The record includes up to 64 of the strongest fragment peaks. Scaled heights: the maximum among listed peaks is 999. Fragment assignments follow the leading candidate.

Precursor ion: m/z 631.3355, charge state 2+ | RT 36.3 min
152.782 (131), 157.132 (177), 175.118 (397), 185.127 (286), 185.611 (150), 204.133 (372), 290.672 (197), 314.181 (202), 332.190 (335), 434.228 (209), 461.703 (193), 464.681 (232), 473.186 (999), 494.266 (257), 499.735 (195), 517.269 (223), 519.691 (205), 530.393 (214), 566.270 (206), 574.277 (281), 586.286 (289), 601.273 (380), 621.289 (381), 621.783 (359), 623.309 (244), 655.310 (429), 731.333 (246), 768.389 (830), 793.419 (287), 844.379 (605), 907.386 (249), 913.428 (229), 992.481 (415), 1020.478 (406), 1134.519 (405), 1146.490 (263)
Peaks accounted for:
- y2, 204.133
- y3, 332.190
- y6, 655.310
- y7, 768.389
- y9, 992.481
- b5, 494.266
- b8, 793.419
- y3-H2O, 314.181
- y11-NH3 2+, 566.270
Best match: LGVSHLGEHQGK - 0.99
PTMs: none | Elemental formula: C54H88N18O17 | Error: -0.8 ppm | Matched intensity: 29% | Backbone bonds with an ion: 6 of 11 | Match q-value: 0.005 | Taxon: Rattus norvegicus | Neutral mass: 1260.656 Da | Stretches of unproven order: L1-V3, S4-H5, G7-E8, G11-K12

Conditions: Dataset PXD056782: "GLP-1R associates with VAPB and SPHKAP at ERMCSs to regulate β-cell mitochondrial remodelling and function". Material from Rattus norvegicus was analysed. The study asks how the activated GLP-1 receptor in pancreatic beta cells links to mitochondrial remodelling. Anti-FLAG co-immunoprecipitates from rat INS-1 832/3 cells stably expressing SNAP/FLAG-tagged human GLP-1R were analysed by label-free LC-MS/MS to define receptor interactors under vehicle versus brief agonist stimulation. Sample details: material: beta cell line (insulinoma cells); extract: anti-FLAG co-immunoprecipitate, on-bead tryptic digest. Peptides were generated by digestion with trypsin. Acquisition: HCD on Q Exactive.